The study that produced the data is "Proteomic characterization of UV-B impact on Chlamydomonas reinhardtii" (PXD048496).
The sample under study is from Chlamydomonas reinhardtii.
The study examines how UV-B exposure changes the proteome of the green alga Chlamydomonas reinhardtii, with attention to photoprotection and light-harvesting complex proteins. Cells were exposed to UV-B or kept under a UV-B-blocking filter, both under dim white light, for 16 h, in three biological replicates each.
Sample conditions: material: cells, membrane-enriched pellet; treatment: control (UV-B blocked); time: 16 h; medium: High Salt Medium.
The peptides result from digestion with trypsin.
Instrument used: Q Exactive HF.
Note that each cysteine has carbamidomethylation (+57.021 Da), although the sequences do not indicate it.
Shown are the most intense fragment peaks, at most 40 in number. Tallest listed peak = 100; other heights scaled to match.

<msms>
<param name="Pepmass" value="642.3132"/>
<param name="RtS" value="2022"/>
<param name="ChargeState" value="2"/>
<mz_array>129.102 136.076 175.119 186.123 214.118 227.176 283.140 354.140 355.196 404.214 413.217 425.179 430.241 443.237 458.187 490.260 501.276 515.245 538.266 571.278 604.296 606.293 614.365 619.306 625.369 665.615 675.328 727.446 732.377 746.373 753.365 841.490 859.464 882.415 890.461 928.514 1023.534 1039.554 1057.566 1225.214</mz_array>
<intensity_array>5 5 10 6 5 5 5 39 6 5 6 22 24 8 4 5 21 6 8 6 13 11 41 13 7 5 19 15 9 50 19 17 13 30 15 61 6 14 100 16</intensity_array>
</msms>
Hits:
1. [-17.0265]-QNQALAAAEDAAK (0.99)
Molecular formula: C53H86N16O21 | Intensity explained: 27% | Cleavages seen: 6 of 12 | Measured neutral mass: 1282.612 Da
Assigned peaks:
404.214 → y4
604.296 → y6
675.328 → y7
746.373 → y8
859.464 → y9
354.140 → b3
425.179 → b4
538.266 → b5
129.102 → y1-H2O
515.245 → y5-H2O
214.118 → AAA internal
Probably mixed in: ILESNLLAPGTR/2 at m/z 642.37, with y1 175.119, b2 227.176, y4 430.241, y5 501.276, y6 614.365, y7 727.446, y8 841.490, y10 1057.566